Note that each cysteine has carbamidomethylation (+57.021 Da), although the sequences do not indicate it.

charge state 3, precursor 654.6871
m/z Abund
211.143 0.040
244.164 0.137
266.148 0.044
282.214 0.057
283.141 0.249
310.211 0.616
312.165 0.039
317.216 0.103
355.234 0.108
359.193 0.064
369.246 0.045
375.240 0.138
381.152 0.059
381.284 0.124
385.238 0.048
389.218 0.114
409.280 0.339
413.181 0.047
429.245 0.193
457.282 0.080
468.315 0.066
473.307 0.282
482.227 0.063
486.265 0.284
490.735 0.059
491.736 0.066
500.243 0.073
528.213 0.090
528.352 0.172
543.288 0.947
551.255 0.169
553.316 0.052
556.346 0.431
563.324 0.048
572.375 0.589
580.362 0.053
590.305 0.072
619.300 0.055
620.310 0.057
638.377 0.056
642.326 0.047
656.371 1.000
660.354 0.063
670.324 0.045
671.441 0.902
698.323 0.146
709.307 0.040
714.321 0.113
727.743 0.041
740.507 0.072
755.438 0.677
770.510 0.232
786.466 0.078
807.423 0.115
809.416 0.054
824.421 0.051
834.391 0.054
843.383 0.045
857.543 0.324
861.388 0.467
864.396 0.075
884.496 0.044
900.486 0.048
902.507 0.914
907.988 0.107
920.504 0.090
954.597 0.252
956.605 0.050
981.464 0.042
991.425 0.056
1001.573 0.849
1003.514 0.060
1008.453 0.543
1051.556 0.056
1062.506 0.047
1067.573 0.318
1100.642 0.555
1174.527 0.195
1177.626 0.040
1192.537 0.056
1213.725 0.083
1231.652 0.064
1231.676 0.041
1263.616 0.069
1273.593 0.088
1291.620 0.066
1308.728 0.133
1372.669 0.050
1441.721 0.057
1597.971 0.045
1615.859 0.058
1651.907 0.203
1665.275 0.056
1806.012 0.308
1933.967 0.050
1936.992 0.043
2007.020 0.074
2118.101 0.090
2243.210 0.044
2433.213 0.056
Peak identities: 283.14 [a2] | 317.22 [y3] | 355.23 [int. VVVG] | 369.25 [int. VVGL] | 381.15 [int. HQD] | 473.31 [y5] | 572.38 [y6] | 671.44 [y7] | 770.51 [y8] | 843.38 [b7-18] | 857.54 [y9] | 861.39 [b7] | 907.99 [y17^2] | 954.60 [y10] | 991.43 [b8-17] | 1008.45 [b8] | 1174.53 [b10-18] | 1192.54 [b10] | 1263.62 [a11] | 1273.59 [b11-18] | 1291.62 [b11] | 1372.67 [b12-18] | 1651.91 [y16]
Best hit: FYGLHQDFPSVVVVGLGK
Reliability: near certain, 99%
Mods: none
Calculated monoisotopic mass: 1961.0411 Da
Matched intensity: 30%
Bond coverage: 10 of 17
From protein: Cytosol aminopeptidase (Lap3, Q9CPY7)
Residues: 86-103
Protein's organism: Mus musculus
Termini: one end was not made by the enzyme
Residues whose order the peaks leave open: G3-D7, V14-G15, L16-K18

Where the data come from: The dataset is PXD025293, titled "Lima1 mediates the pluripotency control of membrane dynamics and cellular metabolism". Organism: Mus musculus. Recorded for this sample: treatment: proximity-dependent biotinylation of Lima1 interactors; extract: anti-biotin antibody enrichment of biotinylated peptides. The digest was prepared with trypsin. Acquisition instrument: timsTOF Pro. Where isotope peaks gave a fragment's charge, it was converted to its singly charged m/z.